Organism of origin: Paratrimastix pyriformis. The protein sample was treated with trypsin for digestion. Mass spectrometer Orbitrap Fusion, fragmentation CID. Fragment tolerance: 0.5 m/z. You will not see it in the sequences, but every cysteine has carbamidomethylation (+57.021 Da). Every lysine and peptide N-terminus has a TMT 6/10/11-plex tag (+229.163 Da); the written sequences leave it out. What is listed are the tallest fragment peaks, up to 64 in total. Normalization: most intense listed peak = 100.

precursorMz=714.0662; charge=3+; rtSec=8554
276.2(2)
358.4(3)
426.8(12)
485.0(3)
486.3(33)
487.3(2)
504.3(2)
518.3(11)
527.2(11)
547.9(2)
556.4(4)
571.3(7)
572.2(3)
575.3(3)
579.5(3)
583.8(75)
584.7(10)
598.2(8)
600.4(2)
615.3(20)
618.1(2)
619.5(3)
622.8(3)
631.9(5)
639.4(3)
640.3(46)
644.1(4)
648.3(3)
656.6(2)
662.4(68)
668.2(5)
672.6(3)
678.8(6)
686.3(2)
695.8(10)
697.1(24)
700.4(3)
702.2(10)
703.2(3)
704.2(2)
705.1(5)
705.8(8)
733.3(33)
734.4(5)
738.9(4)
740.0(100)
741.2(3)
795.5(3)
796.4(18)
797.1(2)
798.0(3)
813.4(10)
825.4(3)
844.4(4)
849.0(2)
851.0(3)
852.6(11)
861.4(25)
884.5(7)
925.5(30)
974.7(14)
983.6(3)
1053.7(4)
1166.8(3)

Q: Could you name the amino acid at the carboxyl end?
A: R (arginine).

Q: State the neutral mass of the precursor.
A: The neutral mass is 2139.177 Da, from (m/z − 1.00728) × 3.

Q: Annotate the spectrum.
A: {"y2": 276.2, "b6++": 426.8, "b3": 571.3, "b3 M+1": 572.2, "b9++": 583.8, "b10++": 640.3, "y6": 662.4, "b11-H2O++ or b11-NH3++": 695.8, "y7": 733.3, "y7 M+1": 734.4, "b12++": 740.0, "y8-NH3": 844.4, "b6": 852.6, "y8": 861.4, "y9 or b17-H2O++": 974.7, "b17++": 983.6, "b8": 1053.7, "b9": 1166.8}

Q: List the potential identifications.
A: EVLPAISNLLQAPSSDTR
How sure: very strong, 99%
Next best: n/a